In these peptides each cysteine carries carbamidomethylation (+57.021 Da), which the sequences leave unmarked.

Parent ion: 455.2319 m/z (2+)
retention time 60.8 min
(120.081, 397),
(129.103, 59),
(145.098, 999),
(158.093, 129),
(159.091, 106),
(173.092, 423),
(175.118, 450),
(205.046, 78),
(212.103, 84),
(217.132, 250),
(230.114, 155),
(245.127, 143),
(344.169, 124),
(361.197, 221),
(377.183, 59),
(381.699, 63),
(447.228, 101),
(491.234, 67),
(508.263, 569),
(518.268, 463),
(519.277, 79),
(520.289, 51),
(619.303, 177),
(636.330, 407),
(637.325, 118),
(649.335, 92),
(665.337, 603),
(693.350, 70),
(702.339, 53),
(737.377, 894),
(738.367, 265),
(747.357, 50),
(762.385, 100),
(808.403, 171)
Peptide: TATQFWR
Match confidence: near certain, 99%
Elemental formula: C42H60N12O11
Cleavages seen: 6 of 6
Protein match: Protein disulfide-isomerase A4 (Pdia4, P38659)
Residues: 427-433
Organism: Rattus norvegicus
What each peak is: a2 145.098, y5 737.377, y3 508.263, y1 175.118, b2 173.092, y4 636.330, imm(F) 120.081, y2 361.197, y4-NH3 619.303, y6 808.403, int TQ 230.114, y1-NH3 158.093, y2-NH3 344.169, imm(W) 159.091, int TQ-H2O 212.103, y3-NH3 491.234, int TQF 377.183

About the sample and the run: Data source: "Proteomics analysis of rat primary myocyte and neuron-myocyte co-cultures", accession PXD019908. Source organism: Rattus norvegicus. Recorded for this sample: material: neonatal cardiomyocyte and sympathetic neuron co-culture cells; treatment: co-culture with sympathetic stellate neurons. Enzyme used for proteolysis: trypsin. Acquisition instrument: Q Exactive.